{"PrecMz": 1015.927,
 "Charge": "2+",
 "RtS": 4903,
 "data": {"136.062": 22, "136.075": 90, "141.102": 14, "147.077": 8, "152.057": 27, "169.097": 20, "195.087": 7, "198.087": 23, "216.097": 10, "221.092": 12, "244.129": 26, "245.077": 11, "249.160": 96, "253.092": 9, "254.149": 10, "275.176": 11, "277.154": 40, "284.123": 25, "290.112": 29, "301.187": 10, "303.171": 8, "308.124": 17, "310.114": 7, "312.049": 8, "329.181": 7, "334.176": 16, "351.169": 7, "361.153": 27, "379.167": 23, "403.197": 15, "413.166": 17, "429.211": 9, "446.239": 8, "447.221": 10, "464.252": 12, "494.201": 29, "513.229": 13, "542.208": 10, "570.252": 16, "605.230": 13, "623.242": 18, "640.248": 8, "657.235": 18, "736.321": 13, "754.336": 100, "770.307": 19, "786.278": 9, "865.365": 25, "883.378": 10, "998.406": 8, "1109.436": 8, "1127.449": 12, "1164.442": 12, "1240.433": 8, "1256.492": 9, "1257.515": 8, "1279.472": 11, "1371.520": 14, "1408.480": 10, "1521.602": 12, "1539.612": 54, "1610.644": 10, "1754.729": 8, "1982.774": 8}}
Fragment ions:
754.336	y7
249.160	a2
136.075	Y immonium
1539.612	y14
277.154	b2
290.112	int. YGS-18
494.201	int. PSGHD
865.365	y8-18
284.123	int. PAD
198.087	int. GSA-18
169.097	int. AP
770.307	y14^2
657.235	int. PADEED
623.242	int. PSGHDE
308.124	int. YGS
413.166	int. PADE
334.176	b3
570.252	y5
403.197	b4-18
141.102	int. AP-28
1371.520	y12
736.321	y7-18
513.229	y4
1521.602	y14-18
221.092	int. YG
1127.449	y10
245.077	int. DE
542.208	int. PADEE
216.097	int. GSA
883.378	y8
1610.644	y15
253.092	int. HD
1256.492	y11
1109.436	y10-18
998.406	y9
310.114	int. GHD
195.087	int. GH
Proposed sequence: LYGSAPADEEDEPSGHDEL
Match probability: 99%
PTMs: none; Molecular formula: C85H123N21O37; Calculated mass: 2029.8389 Da; Share of listed intensity explained: 72%; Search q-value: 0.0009; Protein: Endoplasmic reticulum chaperone BiP (AFUA_2G04620, Q4WHP9); Position in protein: 654-672; Precursor neutral mass: 2029.839 Da

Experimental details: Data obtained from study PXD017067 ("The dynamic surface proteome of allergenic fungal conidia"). The sample: strain: CEA10; material: resting conidia. enzyme=trypsin. Spectra from Q Exactive.